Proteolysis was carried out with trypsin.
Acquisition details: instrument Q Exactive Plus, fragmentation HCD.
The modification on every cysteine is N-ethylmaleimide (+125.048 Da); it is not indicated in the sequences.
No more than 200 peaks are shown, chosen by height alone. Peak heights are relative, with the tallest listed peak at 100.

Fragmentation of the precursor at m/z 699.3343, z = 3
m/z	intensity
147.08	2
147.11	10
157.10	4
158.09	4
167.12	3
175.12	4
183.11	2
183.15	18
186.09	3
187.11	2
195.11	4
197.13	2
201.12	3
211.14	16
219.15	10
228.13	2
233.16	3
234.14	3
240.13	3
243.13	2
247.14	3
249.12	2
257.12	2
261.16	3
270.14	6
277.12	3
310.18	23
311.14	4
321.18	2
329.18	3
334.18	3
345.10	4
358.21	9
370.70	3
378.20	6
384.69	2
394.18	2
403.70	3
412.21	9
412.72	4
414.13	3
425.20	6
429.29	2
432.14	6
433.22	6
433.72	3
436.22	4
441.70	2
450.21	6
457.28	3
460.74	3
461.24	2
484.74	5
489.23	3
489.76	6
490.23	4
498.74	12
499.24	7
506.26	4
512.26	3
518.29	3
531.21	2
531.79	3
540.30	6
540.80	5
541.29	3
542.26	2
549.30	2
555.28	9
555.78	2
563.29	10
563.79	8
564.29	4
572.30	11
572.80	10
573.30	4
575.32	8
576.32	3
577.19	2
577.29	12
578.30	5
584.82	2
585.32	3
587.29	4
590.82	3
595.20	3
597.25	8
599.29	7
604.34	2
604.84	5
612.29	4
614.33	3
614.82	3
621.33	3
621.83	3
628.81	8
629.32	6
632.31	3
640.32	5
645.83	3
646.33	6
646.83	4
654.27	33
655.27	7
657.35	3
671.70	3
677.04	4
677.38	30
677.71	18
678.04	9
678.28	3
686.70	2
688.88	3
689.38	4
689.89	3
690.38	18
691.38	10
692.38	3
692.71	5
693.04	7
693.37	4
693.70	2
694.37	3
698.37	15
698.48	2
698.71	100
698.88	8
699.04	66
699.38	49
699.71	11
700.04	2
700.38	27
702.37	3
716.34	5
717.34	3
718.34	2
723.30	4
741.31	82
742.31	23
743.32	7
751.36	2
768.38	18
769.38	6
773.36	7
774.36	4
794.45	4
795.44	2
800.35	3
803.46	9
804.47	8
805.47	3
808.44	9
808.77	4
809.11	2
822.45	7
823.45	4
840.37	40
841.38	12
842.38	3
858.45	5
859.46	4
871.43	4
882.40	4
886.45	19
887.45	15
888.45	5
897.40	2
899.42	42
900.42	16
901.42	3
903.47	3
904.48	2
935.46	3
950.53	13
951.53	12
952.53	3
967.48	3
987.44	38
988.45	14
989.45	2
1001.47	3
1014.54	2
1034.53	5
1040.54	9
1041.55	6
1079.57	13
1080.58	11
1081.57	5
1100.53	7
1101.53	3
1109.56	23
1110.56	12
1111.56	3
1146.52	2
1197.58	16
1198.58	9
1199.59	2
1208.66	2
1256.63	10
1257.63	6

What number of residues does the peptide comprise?
Residue count: 19.

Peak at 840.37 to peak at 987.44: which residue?
The residue matching the gap of 147.07 is phenylalanine (F), residue mass 147.07.

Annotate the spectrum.
147.08  y2-NH3 2+
147.11  y1
157.10  b2
183.15  int PL-CO
187.11  int VS
211.14  int PL
219.15  int FV-CO
228.13  b3
233.16  int LF-CO
247.14  int FV
257.12  int QQ
261.16  int LF
310.18  y2
334.18  int FVS
345.10  int GGDD
358.21  int PLF
384.69  b7 2+
394.18  int HQQ
425.20  y3
441.70  b8-NH3 2+
450.21  b8 2+
457.28  int PLFV
490.23  b9-NH3 2+
498.74  b9 2+
499.24  b9 2+ iso1
512.26  b5
542.26  y10-NH3 2+
555.28  b10 2+
555.78  b10 2+ iso1
597.25  y5
599.29  y11 2+
628.81  b11 2+
629.32  b11 2+ iso1
640.32  b6
654.27  y6
655.27  y6 iso1
723.30  y7-H2O
741.31  y7
742.31  y7 iso1
751.36  b7-NH3
768.38  b7
769.38  b7 iso1
840.37  y8
841.38  y8 iso1
842.38  y8 iso2
871.43  a8
882.40  b8-NH3
899.42  b8
900.42  b8 iso1
901.42  b8 iso2
987.44  y9
988.45  y9 iso1
989.45  y9 iso2
1100.53  y10
1101.53  y10 iso1
1109.56  b10
1110.56  b10 iso1
1111.56  b10 iso2
1197.58  y11
1198.58  y11 iso1
1199.59  y11 iso2
1256.63  b11
1257.63  b11 iso1

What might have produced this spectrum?
GVAFHQQMPLFVSGGDDYK
P(correct): 99%

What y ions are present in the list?
y1, y2, y3, y5, y6, y7, y8, y9, y10 and y11.

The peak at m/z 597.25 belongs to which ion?
mz=597.25; ion=y5; description=the last 5 residues (GDDYK), charge 1+

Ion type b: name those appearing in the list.
b2, b3, b5, b6, b7, b8, b9, b10 and b11.

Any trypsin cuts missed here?
No, none.